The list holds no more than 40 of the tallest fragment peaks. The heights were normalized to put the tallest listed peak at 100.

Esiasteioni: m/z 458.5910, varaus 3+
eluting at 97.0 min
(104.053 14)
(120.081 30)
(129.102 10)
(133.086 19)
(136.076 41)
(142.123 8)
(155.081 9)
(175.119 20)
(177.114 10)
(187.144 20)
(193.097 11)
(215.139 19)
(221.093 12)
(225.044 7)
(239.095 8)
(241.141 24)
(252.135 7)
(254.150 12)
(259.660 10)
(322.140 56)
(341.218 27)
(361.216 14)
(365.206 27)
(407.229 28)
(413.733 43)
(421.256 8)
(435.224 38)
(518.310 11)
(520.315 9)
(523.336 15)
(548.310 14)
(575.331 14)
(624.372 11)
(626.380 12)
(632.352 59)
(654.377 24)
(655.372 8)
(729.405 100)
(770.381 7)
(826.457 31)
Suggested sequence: ITGYLPPGGPFVR, confident
Modifications: none
Formula: C66H100N16O16
Monoisotopic mass: 1372.7503 Da
Bond coverage: 9 of 12
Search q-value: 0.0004
Protein match: Biotin carboxylase (AXG93_669s1170, A0A176W9Z8)
Protein positions: 453-465
Organism: Marchantia polymorpha
Stretches of unproven order: I1-T2, G3-Y4, F11-V12
Assigned peaks: {"729.405": "y7", "632.352": "y6", "322.140": "int TGY", "413.733": "y8^2", "136.076": "Y immonium", "435.224": "b4", "826.457": "y8", "120.081": "F immonium", "407.229": "a4", "365.206": "y7^2", "187.144": "a2", "175.119": "y1", "215.139": "b2", "548.310": "b5", "575.331": "y5", "221.093": "int GY", "254.150": "b3-H2O", "193.097": "int GY-CO", "518.310": "y4", "259.660": "y4^2", "520.315": "a5", "155.081": "int PG", "421.256": "y3", "252.135": "int PPG"}

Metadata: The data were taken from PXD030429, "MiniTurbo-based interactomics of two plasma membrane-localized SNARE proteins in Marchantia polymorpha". The material is from Marchantia polymorpha. Digested with trypsin. Mass spectrometer Q Exactive, fragmentation HCD.